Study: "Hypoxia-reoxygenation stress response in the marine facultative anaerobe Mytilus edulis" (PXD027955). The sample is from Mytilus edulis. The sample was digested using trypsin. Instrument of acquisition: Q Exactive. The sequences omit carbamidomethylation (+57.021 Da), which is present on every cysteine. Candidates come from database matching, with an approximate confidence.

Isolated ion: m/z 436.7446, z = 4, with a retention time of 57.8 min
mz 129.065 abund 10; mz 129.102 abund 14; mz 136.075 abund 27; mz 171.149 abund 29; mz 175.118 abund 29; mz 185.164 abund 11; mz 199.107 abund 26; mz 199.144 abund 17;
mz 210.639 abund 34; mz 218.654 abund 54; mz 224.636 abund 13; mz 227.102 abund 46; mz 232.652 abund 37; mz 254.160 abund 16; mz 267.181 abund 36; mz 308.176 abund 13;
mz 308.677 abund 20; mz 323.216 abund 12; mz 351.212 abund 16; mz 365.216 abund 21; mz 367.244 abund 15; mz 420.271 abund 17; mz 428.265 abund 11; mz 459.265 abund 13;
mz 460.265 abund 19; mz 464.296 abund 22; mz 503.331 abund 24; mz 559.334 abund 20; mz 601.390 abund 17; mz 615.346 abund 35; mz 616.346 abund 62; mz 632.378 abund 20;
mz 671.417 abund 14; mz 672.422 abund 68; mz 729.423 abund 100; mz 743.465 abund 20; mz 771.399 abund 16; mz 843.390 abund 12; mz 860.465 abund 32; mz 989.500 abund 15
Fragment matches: y1+ +R 175.118 | y4+ +SLK 503.331 | y6+ +PE 729.423 | y6++ 365.216 | y7+ +M 860.465 | y8+ +E 989.500 | b3+ +LPR 367.244 | b4+ +P 464.296 | b4++ 232.652 | y5-NH3+ 615.346 | y5-NH3++ 308.176 | int. PRP 351.212
Interpretation: LPRPPPPEMPESLKR (very strong, 99%)
Mods: none; Molecular formula: C78H130N22O21S; Precursor mass error: -0.5 ppm; Matched intensity: 35%; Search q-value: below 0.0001; From protein: SLC25A3 (MEDL_67420, A0A8S3VLU2); Position in protein: 386-400; Measured neutral mass: 1742.949 Da; Residues whose order the peaks leave open: L1-R3, P10-E11, S12-K14